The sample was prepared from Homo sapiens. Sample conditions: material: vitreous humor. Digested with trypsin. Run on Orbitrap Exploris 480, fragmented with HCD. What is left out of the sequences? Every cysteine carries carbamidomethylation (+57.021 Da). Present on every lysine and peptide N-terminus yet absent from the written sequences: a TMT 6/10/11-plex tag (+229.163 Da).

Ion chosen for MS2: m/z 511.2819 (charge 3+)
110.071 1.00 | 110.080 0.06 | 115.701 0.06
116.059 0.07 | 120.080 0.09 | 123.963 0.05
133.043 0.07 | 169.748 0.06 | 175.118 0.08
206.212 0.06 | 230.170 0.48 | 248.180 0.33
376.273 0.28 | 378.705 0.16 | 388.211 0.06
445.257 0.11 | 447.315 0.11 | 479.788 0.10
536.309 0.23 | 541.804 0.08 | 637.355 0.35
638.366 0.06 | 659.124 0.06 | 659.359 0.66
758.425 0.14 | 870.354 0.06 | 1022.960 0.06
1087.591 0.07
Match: NTVDVHTCK
Confidence: 99%
Could also be: none found
Modifications: only the fixed ones
Molecular formula: C59[13C]8H112N16[15N]2O20S
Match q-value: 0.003
From protein: Protein Wnt-2b (WNT2B, Q93097)
Residues: 372-380
Precursor neutral mass: 1530.824 Da
Peak annotations: 110.071 (imm(H)), 133.043 (imm(C(cam))), 230.170 (tag ion), 376.273 (y1), 378.705 (y4-18(2+)), 445.257 (b2), 536.309 (y2), 637.355 (y3), 659.359 (b4), 758.425 (b5), 1087.591 (y7)